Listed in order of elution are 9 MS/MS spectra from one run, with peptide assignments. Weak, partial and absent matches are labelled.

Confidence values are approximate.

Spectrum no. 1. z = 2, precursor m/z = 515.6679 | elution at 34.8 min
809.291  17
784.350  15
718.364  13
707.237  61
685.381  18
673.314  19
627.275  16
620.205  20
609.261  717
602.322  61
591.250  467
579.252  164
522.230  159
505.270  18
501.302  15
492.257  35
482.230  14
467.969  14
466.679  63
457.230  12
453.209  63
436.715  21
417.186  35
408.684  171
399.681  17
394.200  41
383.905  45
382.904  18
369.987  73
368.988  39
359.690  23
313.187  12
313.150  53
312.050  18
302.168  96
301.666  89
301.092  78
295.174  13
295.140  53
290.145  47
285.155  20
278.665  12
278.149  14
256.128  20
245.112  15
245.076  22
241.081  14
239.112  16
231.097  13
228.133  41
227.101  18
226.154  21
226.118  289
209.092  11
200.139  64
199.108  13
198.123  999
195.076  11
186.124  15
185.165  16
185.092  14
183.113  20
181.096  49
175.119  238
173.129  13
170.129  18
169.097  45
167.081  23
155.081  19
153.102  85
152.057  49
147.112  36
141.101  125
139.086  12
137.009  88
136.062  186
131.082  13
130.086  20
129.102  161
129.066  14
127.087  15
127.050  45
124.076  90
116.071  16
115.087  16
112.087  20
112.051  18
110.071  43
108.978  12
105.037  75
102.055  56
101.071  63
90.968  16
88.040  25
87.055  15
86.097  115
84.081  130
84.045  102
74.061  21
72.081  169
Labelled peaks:
m/z 175.119: y1 +R
m/z 290.145: y2 +D
m/z 453.209: y3 +Y
m/z 620.205: y4 +S[+79.9663]
m/z 707.237: y5 +S
m/z 522.230: y4-H3PO4
m/z 609.261: y5-H3PO4
m/z 127.050: b2-H3PO4
m/z 226.118: b3-H3PO4
m/z 313.150: b4-H3PO4
m/z 466.679: parent-H3PO4++
m/z 72.081: imm V
m/z 88.040: imm D
m/z 112.087: imm R-NH3
Candidates: {"GS[+79.9663]VSS[+79.9663]YDR": "99%"}

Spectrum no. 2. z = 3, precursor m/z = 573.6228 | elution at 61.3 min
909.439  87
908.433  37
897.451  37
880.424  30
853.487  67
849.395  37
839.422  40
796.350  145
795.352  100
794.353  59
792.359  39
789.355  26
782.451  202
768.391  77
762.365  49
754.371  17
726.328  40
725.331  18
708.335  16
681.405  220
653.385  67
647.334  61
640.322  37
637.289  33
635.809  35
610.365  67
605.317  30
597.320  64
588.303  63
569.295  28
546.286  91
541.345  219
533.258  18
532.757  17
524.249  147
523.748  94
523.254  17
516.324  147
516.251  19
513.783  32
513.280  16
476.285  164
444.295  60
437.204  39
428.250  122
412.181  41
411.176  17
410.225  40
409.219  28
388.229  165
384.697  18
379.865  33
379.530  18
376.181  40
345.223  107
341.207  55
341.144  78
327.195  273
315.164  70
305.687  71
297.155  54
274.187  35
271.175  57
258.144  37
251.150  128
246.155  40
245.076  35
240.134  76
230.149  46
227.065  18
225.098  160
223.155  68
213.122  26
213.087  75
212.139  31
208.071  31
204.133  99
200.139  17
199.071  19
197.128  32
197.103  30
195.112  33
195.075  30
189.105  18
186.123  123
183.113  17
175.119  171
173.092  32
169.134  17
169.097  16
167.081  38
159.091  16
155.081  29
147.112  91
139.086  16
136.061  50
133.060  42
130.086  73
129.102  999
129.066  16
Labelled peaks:
m/z 175.119: y1 +R
m/z 246.155: y2 +A
m/z 345.223: y3 +V
m/z 444.295: y4 +V
m/z 541.345: y5 +P
m/z 271.175: y5++
m/z 708.335: y6 +S[+79.9663]
m/z 880.424: y8 +TA
m/z 186.123: b2 +GK
m/z 315.164: b3 +E
m/z 428.250: b4 +L
m/z 640.322: b6 +PD
m/z 768.391: b7 +Q
m/z 384.697: b7++
m/z 839.422: b8 +A
m/z 610.365: y6-H3PO4
m/z 305.687: y6-H3PO4++
m/z 681.405: y7-H3PO4
m/z 341.207: y7-H3PO4++
m/z 782.451: y8-H3PO4
m/z 853.487: y9-H3PO4
m/z 597.320: y12-H3PO4++
m/z 169.097: b2-NH3
m/z 297.155: b3-H2O
m/z 376.181: b7-NH3++
m/z 341.144: internal-PDQ
m/z 412.181: internal-PDQA
Candidates: {"GKELPDQATAS[+79.9663]PVVAR": "99%"}

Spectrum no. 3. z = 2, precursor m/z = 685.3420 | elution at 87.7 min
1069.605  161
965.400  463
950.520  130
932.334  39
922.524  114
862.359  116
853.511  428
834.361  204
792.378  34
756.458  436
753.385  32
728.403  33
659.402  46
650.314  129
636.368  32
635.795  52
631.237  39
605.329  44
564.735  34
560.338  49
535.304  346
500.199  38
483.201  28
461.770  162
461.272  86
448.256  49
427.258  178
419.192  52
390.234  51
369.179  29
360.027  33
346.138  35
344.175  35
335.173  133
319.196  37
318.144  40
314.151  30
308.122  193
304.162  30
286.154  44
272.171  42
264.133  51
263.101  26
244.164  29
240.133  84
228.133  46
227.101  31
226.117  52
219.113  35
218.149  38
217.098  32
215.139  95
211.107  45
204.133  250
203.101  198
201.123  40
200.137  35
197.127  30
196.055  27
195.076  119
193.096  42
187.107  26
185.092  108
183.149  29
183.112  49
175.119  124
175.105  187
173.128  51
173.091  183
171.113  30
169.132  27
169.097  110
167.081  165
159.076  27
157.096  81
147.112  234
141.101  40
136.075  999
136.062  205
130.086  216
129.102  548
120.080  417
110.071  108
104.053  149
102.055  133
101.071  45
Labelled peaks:
m/z 147.112: y1 +K
m/z 218.149: y2 +A
m/z 319.196: y3 +T
m/z 390.234: y4 +A
m/z 461.272: y5 +A
m/z 560.338: y6 +V
m/z 659.402: y7 +V
m/z 756.458: y8 +P
m/z 853.511: y9 +P
m/z 427.258: y9++
m/z 203.101: b2 +TT
m/z 129.102: y1-H2O
m/z 130.086: y1-NH3
m/z 200.137: y2-H2O
m/z 201.123: y2-NH3
m/z 922.524: y10-H3PO4
m/z 461.770: y10-H3PO4++
m/z 1069.605: y11-H3PO4
m/z 535.304: y11-H3PO4++
m/z 185.092: b2-H2O
m/z 419.192: b4-H3PO4
m/z 175.105: a2
m/z 120.080: imm F
Candidates: {"TTFS[+79.9663]PPVVAATAK": "99%"}

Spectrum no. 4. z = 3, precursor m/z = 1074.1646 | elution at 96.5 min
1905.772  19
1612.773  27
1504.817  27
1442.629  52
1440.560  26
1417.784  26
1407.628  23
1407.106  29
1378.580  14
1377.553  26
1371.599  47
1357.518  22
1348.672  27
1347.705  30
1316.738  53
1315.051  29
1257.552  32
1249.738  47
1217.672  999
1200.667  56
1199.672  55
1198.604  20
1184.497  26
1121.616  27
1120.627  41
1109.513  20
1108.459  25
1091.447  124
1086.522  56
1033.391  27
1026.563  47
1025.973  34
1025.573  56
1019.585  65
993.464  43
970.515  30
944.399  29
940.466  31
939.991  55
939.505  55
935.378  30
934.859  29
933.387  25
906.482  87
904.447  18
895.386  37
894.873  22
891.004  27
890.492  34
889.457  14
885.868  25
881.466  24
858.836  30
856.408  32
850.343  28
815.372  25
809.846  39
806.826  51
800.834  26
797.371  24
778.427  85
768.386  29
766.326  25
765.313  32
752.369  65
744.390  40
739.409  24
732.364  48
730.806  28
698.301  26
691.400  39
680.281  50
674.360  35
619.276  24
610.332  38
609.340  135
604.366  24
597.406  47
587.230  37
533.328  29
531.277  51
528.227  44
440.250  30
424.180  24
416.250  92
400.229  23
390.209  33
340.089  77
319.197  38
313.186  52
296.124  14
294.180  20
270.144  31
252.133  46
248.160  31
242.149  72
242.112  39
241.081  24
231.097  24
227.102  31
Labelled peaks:
m/z 248.160: y2 +TK
m/z 319.197: y3 +A
m/z 533.328: y5 +TL
m/z 604.366: y6 +A
m/z 691.400: y7 +S
m/z 778.427: y8 +S
m/z 906.482: y9 +Q
m/z 1120.627: y11 +TI
m/z 1217.672: y12 +P
m/z 609.340: y12++
m/z 1316.738: y13 +V
m/z 1417.784: y14 +T
m/z 1504.817: y15 +S
m/z 340.089: b3 +S[+79.9663]AT
m/z 1357.518: b13
m/z 858.836: b16++ +TEE
m/z 889.457: y9-NH3
m/z 1199.672: y12-H2O
m/z 242.112: b3-H3PO4
m/z 1091.447: b11-H3PO4
m/z 1440.560: b14-H2O
m/z 809.846: b16-H3PO4++
m/z 1442.629: b28-H2O++
m/z 231.097: internal-TE
m/z 242.149: internal-IQ
m/z 252.133: internal-ATP-H2O
m/z 270.144: internal-ATP
m/z 440.250: internal-PTIQ
m/z 528.227: internal-PATEE
m/z 1200.667: y12-H2O isotope
Candidates: {"S[+79.9663]ATPATDGRAT[+79.9663]PATEESTVPTIQSSATLATK": "45%", "SAT[+79.9663]PATDGRAT[+79.9663]PATEESTVPTIQSSATLATK": "40%", "S[+79.9663]ATPAT[+79.9663]DGRATPATEESTVPTIQSSATLATK": "5%"}

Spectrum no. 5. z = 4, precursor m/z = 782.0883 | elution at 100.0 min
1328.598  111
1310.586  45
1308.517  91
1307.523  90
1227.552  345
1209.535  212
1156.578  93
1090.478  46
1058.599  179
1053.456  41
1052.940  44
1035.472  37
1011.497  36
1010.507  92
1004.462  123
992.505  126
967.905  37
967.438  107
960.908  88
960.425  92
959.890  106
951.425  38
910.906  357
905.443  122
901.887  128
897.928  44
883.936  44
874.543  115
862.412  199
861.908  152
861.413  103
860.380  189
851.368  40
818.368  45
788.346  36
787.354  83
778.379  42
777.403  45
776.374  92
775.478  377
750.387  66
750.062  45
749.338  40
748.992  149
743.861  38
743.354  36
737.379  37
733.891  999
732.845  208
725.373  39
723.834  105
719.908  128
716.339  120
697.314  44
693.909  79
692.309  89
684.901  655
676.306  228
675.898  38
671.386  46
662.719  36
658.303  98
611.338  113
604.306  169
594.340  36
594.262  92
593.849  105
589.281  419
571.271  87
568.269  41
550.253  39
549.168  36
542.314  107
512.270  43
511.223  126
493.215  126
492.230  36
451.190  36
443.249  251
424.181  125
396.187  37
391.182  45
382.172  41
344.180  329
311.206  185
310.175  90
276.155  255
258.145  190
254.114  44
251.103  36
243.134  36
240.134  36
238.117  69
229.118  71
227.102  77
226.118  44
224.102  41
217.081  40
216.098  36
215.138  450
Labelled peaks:
m/z 276.155: y2 +EK
m/z 391.182: y3 +D
m/z 492.230: y4 +T
m/z 589.281: y5 +P
m/z 676.306: y6 +S
m/z 967.438: y8 +YQ
m/z 1227.552: y10 +PY
m/z 1328.598: y11 +T
m/z 959.890: y17++
m/z 1052.940: y19++ +SV
m/z 215.138: b2 +TL
m/z 344.180: b3 +E
m/z 443.249: b4 +V
m/z 542.314: b5 +V
m/z 258.145: y2-H2O
m/z 571.271: y5-H2O
m/z 658.303: y6-H2O
m/z 787.354: y7-NH3
m/z 1209.535: y10-H2O
m/z 1310.586: y11-H2O
m/z 860.380: y16-H3PO4++
m/z 910.906: y17-H3PO4++
m/z 611.338: b6-H3PO4
m/z 788.346: b7-H2O
m/z 1010.507: b10-H3PO4
m/z 1090.478: b10-H2O
Candidates: {"TLEVVS[+79.9663]PSQSVTGS[+79.9663]AGHTPYYQSPTDEK": "55%", "TLEVVS[+79.9663]PSQSVTGSAGHT[+79.9663]PYYQSPTDEK": "30%", "TLEVVSPS[+79.9663]QSVTGS[+79.9663]AGHTPYYQSPTDEK": "5%"}

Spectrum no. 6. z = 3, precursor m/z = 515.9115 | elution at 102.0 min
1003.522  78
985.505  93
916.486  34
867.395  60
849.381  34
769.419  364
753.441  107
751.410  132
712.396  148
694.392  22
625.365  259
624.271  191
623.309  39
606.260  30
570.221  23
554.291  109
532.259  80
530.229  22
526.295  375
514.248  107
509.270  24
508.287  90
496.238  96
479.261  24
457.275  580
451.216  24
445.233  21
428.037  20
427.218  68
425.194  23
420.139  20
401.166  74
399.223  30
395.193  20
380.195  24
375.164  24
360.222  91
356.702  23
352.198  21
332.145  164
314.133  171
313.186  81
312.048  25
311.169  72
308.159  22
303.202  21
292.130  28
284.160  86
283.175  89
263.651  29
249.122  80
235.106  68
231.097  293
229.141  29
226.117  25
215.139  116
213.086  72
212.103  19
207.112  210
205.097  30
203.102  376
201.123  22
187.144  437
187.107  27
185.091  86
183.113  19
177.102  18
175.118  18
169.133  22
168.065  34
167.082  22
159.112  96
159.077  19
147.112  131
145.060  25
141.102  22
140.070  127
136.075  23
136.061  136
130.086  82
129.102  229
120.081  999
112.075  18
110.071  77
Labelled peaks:
m/z 147.112: y1 +K
m/z 303.202: y3 +GV
m/z 360.222: y4 +G
m/z 457.275: y5 +P
m/z 229.141: y5++
m/z 624.271: y6 +S[+79.9663]
m/z 867.395: y9 +GSV
m/z 231.097: b2 +TE
m/z 332.145: b3 +T
m/z 445.233: b4 +I
m/z 532.259: b5 +S
m/z 129.102: y1-H2O
m/z 130.086: y1-NH3
m/z 526.295: y6-H3PO4
m/z 606.260: y6-H2O
m/z 263.651: y6-H3PO4++
m/z 625.365: y7-H3PO4
m/z 313.186: y7-H3PO4++
m/z 712.396: y8-H3PO4
m/z 356.702: y8-H3PO4++
m/z 769.419: y9-H3PO4
m/z 849.381: y9-H2O
m/z 425.194: y9-H2O++
m/z 916.486: y10-H3PO4
m/z 1003.522: y11-H3PO4
m/z 213.086: b2-H2O
m/z 314.133: b3-H2O
m/z 427.218: b4-H2O
m/z 514.248: b5-H2O
m/z 203.102: a2
m/z 145.060: internal-GS
m/z 159.112: internal-SV-CO
m/z 177.102: internal-FG-CO
m/z 183.113: internal-IS-H2O
m/z 187.107: internal-SV
m/z 187.144: internal-TI-CO
m/z 201.123: internal-IS
m/z 205.097: internal-FG
m/z 207.112: internal-SF-CO
m/z 212.103: internal-PGG
m/z 215.139: internal-TI
m/z 235.106: internal-SF
m/z 292.130: internal-SFG
m/z 311.169: internal-PGGV
m/z 120.081: imm F
Candidates: {"TETISFGSVS[+79.9663]PGGVK": "99%"}

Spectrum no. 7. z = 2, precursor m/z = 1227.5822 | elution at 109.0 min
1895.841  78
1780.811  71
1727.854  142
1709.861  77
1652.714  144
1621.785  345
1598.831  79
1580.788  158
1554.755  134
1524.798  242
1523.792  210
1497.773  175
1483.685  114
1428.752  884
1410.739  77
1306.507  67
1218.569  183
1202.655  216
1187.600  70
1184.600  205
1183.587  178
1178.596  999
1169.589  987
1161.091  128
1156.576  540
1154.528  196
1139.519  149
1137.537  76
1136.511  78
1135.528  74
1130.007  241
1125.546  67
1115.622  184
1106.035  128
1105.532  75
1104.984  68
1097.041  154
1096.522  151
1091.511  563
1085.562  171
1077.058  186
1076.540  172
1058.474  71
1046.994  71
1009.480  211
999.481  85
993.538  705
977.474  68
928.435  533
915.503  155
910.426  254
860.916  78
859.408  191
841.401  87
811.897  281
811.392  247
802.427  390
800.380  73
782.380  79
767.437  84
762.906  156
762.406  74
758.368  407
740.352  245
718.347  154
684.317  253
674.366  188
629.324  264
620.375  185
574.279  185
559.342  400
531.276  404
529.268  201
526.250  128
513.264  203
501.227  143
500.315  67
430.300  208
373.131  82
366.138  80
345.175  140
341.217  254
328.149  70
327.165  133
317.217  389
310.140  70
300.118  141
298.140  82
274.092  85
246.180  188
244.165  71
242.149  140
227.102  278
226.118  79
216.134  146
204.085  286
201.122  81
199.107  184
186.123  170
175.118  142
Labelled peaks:
m/z 246.180: y2 +VK
m/z 317.217: y3 +A
m/z 430.300: y4 +I
m/z 559.342: y5 +E
m/z 674.366: y6 +D
m/z 802.427: y7 +Q
m/z 915.503: y8 +I
m/z 1115.622: y10 +SL
m/z 1202.655: y11 +S
m/z 1428.752: y13 +PE
m/z 977.474: y17++
m/z 373.131: b4
m/z 501.227: b5 +K
m/z 629.324: b6 +K
m/z 758.368: b7 +E
m/z 859.408: b8 +T
m/z 1652.714: b15
m/z 1780.811: b16 +Q
m/z 1895.841: b17 +D
m/z 1104.984: b20++ +EIA
m/z 1154.528: b21++ +V
m/z 1410.739: y13-H2O
m/z 1497.773: y14-H3PO4
m/z 1598.831: y15-H3PO4
m/z 1727.854: y16-H3PO4
m/z 1085.562: y20-H3PO4++
m/z 1125.546: y20-H2O++
m/z 740.352: b7-H2O
m/z 841.401: b8-H2O
m/z 928.435: b9-H3PO4
m/z 1554.755: b15-H3PO4
m/z 1105.532: b21-H3PO4++
m/z 1178.596: parent-H3PO4++
m/z 1218.569: parent-H2O++
m/z 1106.035: b21-H3PO4++ isotope
Candidates: {"ADEGKKETS[+79.9663]PESSLIQDEIAVK": "99%"}

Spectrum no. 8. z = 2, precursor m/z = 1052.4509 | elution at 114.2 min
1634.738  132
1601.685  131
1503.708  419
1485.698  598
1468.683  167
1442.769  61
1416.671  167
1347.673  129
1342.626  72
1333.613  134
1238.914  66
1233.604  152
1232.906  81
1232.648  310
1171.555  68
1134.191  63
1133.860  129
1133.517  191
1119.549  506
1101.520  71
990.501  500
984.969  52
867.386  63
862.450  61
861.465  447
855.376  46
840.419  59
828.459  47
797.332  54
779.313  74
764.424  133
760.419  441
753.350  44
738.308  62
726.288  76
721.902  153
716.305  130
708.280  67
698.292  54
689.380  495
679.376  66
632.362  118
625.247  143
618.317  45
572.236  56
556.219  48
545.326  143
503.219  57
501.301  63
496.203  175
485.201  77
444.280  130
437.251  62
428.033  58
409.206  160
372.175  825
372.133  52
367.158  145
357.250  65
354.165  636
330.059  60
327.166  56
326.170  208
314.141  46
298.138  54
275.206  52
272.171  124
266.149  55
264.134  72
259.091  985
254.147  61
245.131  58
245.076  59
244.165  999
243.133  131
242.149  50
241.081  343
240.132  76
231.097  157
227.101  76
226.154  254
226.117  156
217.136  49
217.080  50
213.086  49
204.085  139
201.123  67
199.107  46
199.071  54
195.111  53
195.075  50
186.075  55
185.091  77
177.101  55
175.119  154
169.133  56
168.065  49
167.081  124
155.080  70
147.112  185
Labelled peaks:
m/z 147.112: y1 +K
m/z 244.165: y2 +P
m/z 357.250: y3 +L
m/z 444.280: y4 +S
m/z 545.326: y5 +T
m/z 632.362: y6 +S
m/z 689.380: y7 +G
m/z 760.419: y8 +A
m/z 861.465: y9 +T
m/z 990.501: y10 +E
m/z 1119.549: y11 +E
m/z 1347.673: y13 +DL
m/z 1601.685: y15 +SS[+79.9663]
m/z 259.091: b2 +EE
m/z 372.175: b3 +L
m/z 503.219: b4 +M
m/z 226.154: y2-H2O
m/z 1416.671: y14-H3PO4
m/z 1503.708: y15-H3PO4
m/z 1634.738: y16-H3PO4
m/z 241.081: b2-H2O
m/z 354.165: b3-H2O
m/z 485.201: b4-H2O
m/z 572.236: b5-H2O
m/z 231.097: a2
m/z 201.123: internal-SL
m/z 217.136: internal-LM-CO
m/z 243.133: internal-EL
m/z 245.131: internal-LM
Candidates: {"EELMSS[+79.9663]DLEETAGSTSLPK": "85%", "EELMS[+79.9663]SDLEETAGSTSLPK": "10%"}

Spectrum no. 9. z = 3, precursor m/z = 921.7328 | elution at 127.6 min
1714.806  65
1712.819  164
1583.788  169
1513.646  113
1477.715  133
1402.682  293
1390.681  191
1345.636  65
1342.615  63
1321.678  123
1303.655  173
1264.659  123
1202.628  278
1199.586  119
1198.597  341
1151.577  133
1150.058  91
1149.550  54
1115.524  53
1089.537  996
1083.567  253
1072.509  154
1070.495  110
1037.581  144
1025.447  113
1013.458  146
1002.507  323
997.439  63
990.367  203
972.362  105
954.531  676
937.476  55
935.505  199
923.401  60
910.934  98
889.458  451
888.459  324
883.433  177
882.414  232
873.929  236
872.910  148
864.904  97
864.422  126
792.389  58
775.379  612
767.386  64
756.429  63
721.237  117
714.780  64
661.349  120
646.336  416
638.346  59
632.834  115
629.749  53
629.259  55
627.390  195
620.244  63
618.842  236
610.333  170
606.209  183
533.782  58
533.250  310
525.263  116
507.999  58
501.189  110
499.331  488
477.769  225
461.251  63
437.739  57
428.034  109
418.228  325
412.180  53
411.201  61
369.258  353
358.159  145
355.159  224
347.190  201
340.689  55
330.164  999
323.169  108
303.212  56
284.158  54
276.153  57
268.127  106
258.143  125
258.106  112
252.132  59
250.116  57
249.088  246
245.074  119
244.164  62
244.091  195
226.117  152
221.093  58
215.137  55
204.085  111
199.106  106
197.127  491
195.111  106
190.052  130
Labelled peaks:
m/z 276.153: y2 +EK
m/z 347.190: y3 +A
m/z 418.228: y4 +A
m/z 533.250: y5 +D
m/z 646.336: y6 +L
m/z 775.379: y7 +E
m/z 888.459: y8 +L
m/z 1002.507: y9 +N
m/z 1089.537: y10 +S
m/z 1202.628: y11 +L
m/z 1303.655: y12 +T
m/z 1390.681: y13 +S
m/z 1477.715: y14 +S
m/z 249.088: b2 +M[+15.9949]T
m/z 606.209: b5 +NNE
m/z 721.237: b6 +D
m/z 258.143: y2-H2O
m/z 330.164: y3-NH3
m/z 1072.509: y10-NH3
m/z 872.910: y17-H3PO4++
m/z 1013.458: y19-NH3++
m/z 1070.495: y20-H2O++
m/z 990.367: b9-H3PO4
m/z 221.093: a2
m/z 258.106: internal-DAA
m/z 358.159: internal-ELD
Candidates: {"M[+15.9949]TNNEDSLS[+79.9663]PTSSTLSNLELDAAEK": "70%", "M[+15.9949]TNNEDS[+79.9663]LSPTSSTLSNLELDAAEK": "25%"}

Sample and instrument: Species listed for the study: Macaca mulatta and Rattus norvegicus. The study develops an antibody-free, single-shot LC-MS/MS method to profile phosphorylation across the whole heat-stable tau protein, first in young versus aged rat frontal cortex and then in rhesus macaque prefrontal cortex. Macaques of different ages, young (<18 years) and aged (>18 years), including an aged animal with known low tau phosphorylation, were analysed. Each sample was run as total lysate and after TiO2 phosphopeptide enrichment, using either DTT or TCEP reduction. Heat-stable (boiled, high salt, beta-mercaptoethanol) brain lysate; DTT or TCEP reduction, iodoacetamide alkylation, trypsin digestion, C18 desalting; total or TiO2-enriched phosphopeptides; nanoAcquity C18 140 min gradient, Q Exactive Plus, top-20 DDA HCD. Sample details: material: dorsolateral prefrontal cortex; time: 25.3 years of age; age group: aged; extract: heat-stable fraction, TiO2 phosphopeptide enrichment. Digest: trypsin.